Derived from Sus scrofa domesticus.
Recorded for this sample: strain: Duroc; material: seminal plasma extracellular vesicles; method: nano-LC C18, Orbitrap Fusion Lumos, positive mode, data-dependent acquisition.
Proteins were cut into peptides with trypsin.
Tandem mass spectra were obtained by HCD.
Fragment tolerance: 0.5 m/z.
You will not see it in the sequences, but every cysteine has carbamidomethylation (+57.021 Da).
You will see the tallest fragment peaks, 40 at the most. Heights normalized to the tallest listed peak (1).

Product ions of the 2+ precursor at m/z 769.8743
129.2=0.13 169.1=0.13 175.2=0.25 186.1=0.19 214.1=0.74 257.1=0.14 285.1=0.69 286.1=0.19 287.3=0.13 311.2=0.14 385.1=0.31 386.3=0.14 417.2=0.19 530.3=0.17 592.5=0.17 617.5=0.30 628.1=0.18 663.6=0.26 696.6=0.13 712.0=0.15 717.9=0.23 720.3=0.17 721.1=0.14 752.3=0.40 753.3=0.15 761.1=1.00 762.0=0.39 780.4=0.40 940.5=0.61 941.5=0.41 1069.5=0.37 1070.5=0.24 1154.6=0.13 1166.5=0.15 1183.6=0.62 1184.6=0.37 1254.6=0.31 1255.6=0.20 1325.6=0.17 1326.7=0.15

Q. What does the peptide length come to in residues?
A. It has 13 residues.

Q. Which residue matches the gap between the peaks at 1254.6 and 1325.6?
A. Difference 71.0, in line with alanine (A) (residue mass 71.0).

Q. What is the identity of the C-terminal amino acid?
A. It is arginine (R).

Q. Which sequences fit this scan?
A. VNAANECYSINKR, 0.99

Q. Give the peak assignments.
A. prec-H2O++ = 761.1, b2+ = 214.1, b3+ = 285.1, y9+ = 1183.6, y7+ = 940.5, y7+ 13C = 941.5, y6+ = 780.4, y9+ 13C = 1184.6, y8+ = 1069.5, y10+ = 1254.6, y5+ = 617.5, y11++ = 663.6, y1+ = 175.2, y8+ 13C = 1070.5, y10+ 13C = 1255.6, a2+ = 186.1, y3+ = 417.2, y10++ = 628.1, y11+ = 1325.6, y4+ = 530.3, y9++ = 592.5, y12++ = 720.3, y9-NH3+ = 1166.5, y11+ 13C = 1326.7, a3+ = 257.1

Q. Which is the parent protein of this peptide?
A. Uncharacterized protein (A0A287AJR1), residues 524 to 536 (not unique: other genes encoding it, 7).

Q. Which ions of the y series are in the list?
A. y1, y3, y4, y5, y6, y7, y8, y9, y10, y11 and y12.

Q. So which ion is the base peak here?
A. That peak, m/z 761.1, is prec-H2O++: the whole peptide after loss of water.